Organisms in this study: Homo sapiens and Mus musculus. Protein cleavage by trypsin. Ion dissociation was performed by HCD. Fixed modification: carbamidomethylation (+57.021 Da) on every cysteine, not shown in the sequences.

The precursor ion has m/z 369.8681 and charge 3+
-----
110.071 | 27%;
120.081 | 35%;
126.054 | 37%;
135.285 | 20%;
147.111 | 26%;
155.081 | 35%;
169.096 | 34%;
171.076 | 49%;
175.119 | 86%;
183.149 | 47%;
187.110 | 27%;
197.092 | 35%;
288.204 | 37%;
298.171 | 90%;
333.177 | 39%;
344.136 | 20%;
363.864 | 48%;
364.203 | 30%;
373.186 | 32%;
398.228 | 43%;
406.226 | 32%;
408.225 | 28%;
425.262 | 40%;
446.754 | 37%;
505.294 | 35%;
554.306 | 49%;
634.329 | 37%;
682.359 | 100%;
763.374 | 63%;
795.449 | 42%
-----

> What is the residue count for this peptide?
Its length is 9 residues.

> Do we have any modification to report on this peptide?
None to report.

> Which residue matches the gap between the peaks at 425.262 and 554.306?
Difference 129.044, in line with glutamate (E) (residue mass 129.043).

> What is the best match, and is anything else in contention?
QSPLQEHLR
Estimated confidence: near certain, 99%
Runners-up: nothing close

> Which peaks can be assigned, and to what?
175.119 y1
288.204 y2
425.262 y3
554.306 y4
682.359 y5
795.449 y6
398.228 y6^2
446.754 y7^2
298.171 y7^3
408.225 b4-18
363.864 p-18^3
110.071 H immonium